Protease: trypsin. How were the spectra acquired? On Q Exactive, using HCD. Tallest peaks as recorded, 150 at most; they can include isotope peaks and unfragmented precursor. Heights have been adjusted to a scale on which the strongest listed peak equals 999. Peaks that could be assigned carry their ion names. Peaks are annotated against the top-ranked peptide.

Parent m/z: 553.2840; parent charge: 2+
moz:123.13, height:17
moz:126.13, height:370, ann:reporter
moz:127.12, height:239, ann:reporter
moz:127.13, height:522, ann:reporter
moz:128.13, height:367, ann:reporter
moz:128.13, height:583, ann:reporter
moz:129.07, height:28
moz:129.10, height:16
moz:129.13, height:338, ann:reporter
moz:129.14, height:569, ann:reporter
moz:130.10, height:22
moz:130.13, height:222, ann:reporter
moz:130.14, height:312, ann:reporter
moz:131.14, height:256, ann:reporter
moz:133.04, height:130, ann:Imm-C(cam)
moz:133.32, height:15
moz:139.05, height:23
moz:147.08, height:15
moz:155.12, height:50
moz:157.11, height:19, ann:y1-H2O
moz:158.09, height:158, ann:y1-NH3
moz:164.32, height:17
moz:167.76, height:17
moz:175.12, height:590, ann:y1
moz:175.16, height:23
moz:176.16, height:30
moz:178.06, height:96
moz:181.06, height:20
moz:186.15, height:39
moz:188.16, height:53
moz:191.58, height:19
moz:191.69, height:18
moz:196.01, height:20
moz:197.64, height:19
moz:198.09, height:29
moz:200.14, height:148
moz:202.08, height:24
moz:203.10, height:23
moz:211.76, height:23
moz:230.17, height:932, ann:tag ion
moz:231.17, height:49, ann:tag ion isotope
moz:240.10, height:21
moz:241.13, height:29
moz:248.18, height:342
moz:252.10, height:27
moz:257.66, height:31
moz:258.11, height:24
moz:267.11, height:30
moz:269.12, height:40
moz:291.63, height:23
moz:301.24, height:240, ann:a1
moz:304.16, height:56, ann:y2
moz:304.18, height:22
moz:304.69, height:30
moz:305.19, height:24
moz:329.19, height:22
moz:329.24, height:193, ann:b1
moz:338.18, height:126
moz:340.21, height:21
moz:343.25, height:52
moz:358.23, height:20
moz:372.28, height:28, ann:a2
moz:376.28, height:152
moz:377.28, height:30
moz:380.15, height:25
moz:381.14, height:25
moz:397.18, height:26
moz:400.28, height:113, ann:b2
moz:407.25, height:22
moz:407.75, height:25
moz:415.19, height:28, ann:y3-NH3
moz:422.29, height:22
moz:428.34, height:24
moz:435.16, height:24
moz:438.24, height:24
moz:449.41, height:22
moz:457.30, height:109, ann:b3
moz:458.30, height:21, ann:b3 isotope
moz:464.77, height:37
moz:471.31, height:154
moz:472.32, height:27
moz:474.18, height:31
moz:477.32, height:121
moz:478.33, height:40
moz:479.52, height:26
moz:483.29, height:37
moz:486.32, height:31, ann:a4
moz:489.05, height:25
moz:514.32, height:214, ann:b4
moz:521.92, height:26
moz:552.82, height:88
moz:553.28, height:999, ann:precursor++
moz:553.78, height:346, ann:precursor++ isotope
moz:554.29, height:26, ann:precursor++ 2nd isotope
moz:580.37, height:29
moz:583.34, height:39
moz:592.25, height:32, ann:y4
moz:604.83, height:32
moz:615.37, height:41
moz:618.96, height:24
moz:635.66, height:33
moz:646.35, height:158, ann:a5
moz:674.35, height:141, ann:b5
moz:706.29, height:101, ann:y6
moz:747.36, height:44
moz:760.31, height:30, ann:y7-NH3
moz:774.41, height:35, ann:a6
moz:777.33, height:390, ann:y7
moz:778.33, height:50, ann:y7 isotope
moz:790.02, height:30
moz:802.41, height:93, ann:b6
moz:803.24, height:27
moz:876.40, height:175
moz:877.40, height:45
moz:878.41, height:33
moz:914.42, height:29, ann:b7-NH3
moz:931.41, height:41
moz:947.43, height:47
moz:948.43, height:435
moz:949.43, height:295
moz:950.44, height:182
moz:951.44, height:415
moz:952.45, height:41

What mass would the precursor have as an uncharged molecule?
Subtract 1.00728 from the m/z and multiply the result by 2: 1104.553 Da.

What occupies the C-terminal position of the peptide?
Arginine (R)

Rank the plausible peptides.
1) (tmt)-VAGGC(cam)QER (99%)

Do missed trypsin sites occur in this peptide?
No missed cleavages.